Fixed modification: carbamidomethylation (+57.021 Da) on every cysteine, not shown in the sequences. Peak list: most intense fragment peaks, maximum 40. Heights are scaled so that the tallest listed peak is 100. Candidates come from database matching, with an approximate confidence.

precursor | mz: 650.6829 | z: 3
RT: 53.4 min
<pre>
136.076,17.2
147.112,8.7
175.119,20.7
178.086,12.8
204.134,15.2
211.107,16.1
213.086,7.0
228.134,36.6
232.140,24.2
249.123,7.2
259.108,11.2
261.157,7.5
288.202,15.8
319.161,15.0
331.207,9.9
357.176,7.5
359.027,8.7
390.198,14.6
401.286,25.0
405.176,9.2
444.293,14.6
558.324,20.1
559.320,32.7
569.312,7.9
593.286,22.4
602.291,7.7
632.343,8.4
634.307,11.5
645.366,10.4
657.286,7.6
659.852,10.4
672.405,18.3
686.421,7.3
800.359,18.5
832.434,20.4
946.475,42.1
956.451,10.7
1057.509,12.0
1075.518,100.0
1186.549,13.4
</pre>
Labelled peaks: y1+ +K 147.112, y2+ +N 261.157, y5+ +PLS 558.324, y6+ +K 686.421, y12++ 659.852, b3+ +[+42.0106]-YAQ 405.176, b5+ +VK 632.343, b2-H2O+ 259.108, a1+ 178.086, a2+ 249.123, Imm-Y 136.076
First choice: [+42.0106]-YAQVKPDGTYVKPLSNK (35%)
Measured neutral mass: 1949.027 Da

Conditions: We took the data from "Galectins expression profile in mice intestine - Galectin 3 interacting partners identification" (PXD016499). Sampled organism(s): Mus musculus. The proteins underwent trypsin digestion. Which fragmentation method? HCD.